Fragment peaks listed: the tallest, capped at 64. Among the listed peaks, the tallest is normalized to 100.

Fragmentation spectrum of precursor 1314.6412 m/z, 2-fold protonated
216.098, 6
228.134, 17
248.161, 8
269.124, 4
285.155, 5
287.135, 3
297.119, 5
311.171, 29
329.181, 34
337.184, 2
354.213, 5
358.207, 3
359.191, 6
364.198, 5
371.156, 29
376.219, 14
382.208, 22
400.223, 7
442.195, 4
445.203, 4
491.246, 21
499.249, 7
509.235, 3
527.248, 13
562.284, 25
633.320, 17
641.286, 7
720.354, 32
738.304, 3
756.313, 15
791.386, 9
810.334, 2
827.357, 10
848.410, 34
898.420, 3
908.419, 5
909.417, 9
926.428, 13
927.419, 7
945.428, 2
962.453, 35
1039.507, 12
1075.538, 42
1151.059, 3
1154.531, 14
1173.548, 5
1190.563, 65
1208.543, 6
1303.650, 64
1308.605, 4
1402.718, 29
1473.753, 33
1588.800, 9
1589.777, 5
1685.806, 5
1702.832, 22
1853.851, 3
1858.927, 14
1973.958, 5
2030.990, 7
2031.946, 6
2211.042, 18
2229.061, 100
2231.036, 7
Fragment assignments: 248.16: y2 +TK; 376.22: y3 +Q; 491.25: y4 +D; 562.28: y5 +A; 633.32: y6 +A; 720.35: y7 +S; 791.39: y8 +A; 848.41: y9 +G; 962.45: y10 +N; 1075.54: y11 +L; 1190.56: y12 +D; 1303.65: y13 +I; 1402.72: y14 +V; 1473.75: y15 +A; 1702.83: y17 +ND; 1858.93: y19 +GV; 2229.06: y23; 228.13: b2 +IN; 329.18: b3 +T; 400.22: b4 +A; 358.21: y3-H2O; 359.19: y3-NH3; 945.43: y10-NH3; 1173.55: y12-NH3; 1685.81: y17-NH3; 2211.04: y23-H2O; 311.17: b3-H2O; 382.21: b4-H2O; 1208.54: b13-H2O; 1308.61: b14-NH3; 216.10: internal NT; 269.12: internal NTA-H2O; 285.16: internal LNG; 287.14: internal NTA; 371.16: internal PTGD; 527.25: internal PTGDGV
Ranking:
#1 INTAPTGDGVNDAVIDLNGASAADQTK (99%)
Modifications: none
Elemental formula: C108H178N32O44
Theoretical neutral mass: 2627.2675 Da
Share of listed intensity explained: 81%
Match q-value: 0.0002
Organism: Nitrososphaera viennensis
Precursor neutral mass: 2627.268 Da
Residues the ladder does not order: I1-N2, P5-D8, G9-V10, N11-D12, T26-K27

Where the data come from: organism=Nitrososphaera viennensis EN76. Protease for the digest: trypsin. The mass spectrometer was Q Exactive Plus. Fragment m/z values are singly charged equivalents where a charge could be assigned, and as recorded otherwise.